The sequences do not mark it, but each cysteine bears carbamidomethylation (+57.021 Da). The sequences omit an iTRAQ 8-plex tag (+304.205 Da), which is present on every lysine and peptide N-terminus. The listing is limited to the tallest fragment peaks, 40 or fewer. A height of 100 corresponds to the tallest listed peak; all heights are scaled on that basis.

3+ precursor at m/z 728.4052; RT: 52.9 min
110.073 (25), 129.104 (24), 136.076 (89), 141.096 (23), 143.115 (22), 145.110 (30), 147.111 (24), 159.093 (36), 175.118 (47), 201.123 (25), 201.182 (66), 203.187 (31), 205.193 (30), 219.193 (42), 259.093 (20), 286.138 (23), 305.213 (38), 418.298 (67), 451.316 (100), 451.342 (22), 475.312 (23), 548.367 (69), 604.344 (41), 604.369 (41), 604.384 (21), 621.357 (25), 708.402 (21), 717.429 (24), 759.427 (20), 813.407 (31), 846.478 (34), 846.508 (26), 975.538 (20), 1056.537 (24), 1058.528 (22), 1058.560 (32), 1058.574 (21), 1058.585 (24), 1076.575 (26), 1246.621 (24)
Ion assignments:
305.21 → whole tag
418.30 → b1
451.32 → y1
475.31 → b2
548.37 → y2
604.37 → b3
846.48 → b5
975.54 → b6
1058.57 → b7-H2O
1076.58 → b7
Peptide: IGELEETLLDMSPK, very high
Modified residues: only the fixed ones
Calculated mass: 2182.2016 Da
Precursor error: -3.6 ppm
Bond coverage: 8 of 13
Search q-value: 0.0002
From protein: ATP binding cassette subfamily D member 4 (ABCD4, A0ABI7YGA9)
Protein positions: 344-357
Protein's organism: Felis catus
Neutral mass: 2182.194 Da
Residues the ladder does not order: L4-E5, L8-S12

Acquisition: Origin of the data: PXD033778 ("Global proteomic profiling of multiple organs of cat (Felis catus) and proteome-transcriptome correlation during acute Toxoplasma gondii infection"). The sample under study is from Felis catus. Sample details: time: 7 days post-infection. The digestion used trypsin. These spectra were measured on TripleTOF 5600.